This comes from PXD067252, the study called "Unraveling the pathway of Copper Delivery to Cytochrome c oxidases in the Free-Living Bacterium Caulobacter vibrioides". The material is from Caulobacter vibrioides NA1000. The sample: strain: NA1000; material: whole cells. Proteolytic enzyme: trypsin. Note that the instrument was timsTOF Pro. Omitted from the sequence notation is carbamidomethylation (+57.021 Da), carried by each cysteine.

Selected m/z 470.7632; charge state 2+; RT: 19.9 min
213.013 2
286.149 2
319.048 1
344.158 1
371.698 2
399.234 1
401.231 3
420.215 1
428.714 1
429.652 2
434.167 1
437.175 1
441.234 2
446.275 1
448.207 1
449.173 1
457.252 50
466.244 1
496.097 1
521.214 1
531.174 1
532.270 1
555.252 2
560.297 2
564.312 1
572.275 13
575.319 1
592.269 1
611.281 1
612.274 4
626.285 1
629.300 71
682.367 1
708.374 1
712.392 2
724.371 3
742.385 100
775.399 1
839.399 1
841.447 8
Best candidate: VVIGDGPQR (high, 99%)
PTMs: none | Calculated mass: 939.5138 Da | Precursor error: -2.1 ppm | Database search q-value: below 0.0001 | Precursor neutral mass: 939.512 Da
Peaks accounted for:
ion	m/z
y4	457.252
y5	572.275
y6	629.300
y7	742.385
y7^2	371.698
y8	841.447
y2-NH3	286.149
y5-NH3	555.252
y6-H2O	611.281
y6-NH3	612.274
y7-H2O	724.371